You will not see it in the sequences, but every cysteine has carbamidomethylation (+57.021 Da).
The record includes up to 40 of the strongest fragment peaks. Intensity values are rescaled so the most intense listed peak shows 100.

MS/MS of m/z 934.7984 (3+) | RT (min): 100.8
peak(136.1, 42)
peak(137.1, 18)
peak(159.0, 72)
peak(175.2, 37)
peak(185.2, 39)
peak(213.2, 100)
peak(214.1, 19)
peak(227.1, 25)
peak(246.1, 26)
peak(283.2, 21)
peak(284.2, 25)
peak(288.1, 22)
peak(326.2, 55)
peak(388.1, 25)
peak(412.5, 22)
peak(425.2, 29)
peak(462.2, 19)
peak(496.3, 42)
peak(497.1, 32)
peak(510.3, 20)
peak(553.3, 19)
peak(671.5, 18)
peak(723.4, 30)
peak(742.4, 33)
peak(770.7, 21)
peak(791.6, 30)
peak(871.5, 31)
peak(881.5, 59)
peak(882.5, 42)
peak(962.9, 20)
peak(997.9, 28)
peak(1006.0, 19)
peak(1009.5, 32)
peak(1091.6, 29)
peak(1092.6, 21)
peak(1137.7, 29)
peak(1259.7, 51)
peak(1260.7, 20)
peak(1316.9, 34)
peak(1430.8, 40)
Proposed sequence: YGSTGDNLAGTLLSWEQQGTGAVAHIR
Certainty: 90%
Modifications: none
Calculated mass: 2801.3733 Da
Bonds covered: 11 of 26
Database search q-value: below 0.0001
Precursor neutral mass: 2801.373 Da
Residues whose order the peaks leave open: Y1-L8, G10-L13, S14-E16, G19-T20, G21-V23
What each peak is: 175.2 y1 +R, 288.1 y2 +I, 425.2 y3 +H, 213.2 y3(2+), 496.3 y4 +A, 723.4 y7 +GAV, 881.5 y9 +GT, 1009.5 y10 +Q, 1137.7 y11 +Q, 770.7 y14(2+) +SWE, 962.9 y18(2+), 997.9 y19(2+) +A, 553.3 a6, 136.1 imm. Y, 159.0 imm. W, 882.5 y9 iso1

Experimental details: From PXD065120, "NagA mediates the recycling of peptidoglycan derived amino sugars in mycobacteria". The sample was prepared from Mycolicibacterium smegmatis. Sample conditions: material: whole cells; medium: Middlebrook 7H9; time: mid-exponential phase (OD600 0.8); genotype: nagA deletion mutant. Proteins were digested with trypsin. Source instrument: Orbitrap Fusion. Fragments were measured at unit resolution, so match them within 0.5 m/z.